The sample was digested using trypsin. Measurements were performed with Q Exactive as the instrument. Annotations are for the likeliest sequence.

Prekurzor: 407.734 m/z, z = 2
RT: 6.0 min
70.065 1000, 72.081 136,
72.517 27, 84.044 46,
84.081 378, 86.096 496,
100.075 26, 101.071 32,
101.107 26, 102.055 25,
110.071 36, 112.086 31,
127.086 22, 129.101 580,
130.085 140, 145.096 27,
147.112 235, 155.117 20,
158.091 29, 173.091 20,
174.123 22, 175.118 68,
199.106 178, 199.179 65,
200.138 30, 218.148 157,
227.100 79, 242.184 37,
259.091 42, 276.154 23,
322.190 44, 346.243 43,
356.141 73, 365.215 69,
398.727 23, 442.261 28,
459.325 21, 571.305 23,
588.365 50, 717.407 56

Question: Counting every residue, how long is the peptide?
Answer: The peptide is 7 residues long.

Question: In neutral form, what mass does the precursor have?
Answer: 813.453 Da [(m/z − 1.00728) × 2].

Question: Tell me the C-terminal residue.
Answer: Lysine, written K.

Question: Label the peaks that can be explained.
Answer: 147.112: y1 +K, 218.148: y2 +A, 346.243: y3 +K, 459.325: y4 +L, 588.365: y5 +E, 717.407: y6 +E, 227.100: b2 +PE, 356.141: b3 +E, 129.101: y1-H2O, 130.085: y1-NH3, 200.138: y2-H2O, 199.106: a2, 398.727: prec-H2O++, 242.184: int(LK), 259.091: int(EE), 442.261: int(ELKA), 70.065: imm(P), 84.044: imm(E-H2O), 84.081: imm(K-NH3), 86.096: imm(L/I), 101.107: imm(K), 102.055: imm(E)

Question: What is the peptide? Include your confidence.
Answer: PEELKAK (0.99)

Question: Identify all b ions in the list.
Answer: b2 and b3.